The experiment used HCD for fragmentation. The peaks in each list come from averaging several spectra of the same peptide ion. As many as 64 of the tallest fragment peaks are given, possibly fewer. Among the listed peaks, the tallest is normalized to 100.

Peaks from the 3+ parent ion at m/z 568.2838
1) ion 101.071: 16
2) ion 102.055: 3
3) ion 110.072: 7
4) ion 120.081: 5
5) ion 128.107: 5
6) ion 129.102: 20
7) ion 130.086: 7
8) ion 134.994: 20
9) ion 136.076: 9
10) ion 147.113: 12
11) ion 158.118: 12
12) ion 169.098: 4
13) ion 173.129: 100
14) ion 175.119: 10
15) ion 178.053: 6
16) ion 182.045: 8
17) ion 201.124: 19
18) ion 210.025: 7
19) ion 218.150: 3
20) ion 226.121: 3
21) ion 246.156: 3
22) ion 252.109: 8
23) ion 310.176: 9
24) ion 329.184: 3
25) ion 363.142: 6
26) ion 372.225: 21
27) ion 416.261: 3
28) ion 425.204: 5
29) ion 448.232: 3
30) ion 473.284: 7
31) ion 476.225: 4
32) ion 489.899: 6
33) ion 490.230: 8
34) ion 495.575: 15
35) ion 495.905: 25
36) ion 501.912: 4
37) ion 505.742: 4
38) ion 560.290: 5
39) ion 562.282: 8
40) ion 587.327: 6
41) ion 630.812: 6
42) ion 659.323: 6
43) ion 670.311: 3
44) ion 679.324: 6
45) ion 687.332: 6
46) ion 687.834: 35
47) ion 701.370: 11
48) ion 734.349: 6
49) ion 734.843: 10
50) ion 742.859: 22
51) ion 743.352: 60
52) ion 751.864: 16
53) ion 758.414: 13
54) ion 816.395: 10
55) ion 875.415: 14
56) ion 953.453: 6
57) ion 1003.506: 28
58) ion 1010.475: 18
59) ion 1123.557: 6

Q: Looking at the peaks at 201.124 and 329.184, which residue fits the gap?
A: They sit 128.060 apart, and that matches glutamine (Q) (residue mass 128.059).

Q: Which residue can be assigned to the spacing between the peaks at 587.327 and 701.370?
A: Observed 114.043, residue mass 114.043, matched to asparagine (N).

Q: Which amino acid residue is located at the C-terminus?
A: Arginine [R].

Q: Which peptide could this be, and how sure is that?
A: {"SIQGGHLGHDNNGGIAR": 0.99}

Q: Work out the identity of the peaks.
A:
ion	m/z
a(2)	173.129
y(15)-NH3++	743.352
y(14)++	687.834
y(15)-H2O++	742.859
b(2)	201.124
y(10)	1010.475
y(15)++	751.864
imm. Q	101.071
y(7)	701.370
y(1)	175.119
y(8)	816.395
int GGH	252.109
y(11)++	562.282
imm. H	110.072
y(5)	473.284
y(11)	1123.557
y(14)-NH3++	679.324
y(12)++	630.812
y(9)	953.453
y(13)++	659.323
y(6)	587.327
y(10)++	505.742
y(2)	246.156
y(4)	416.261
b(3)	329.184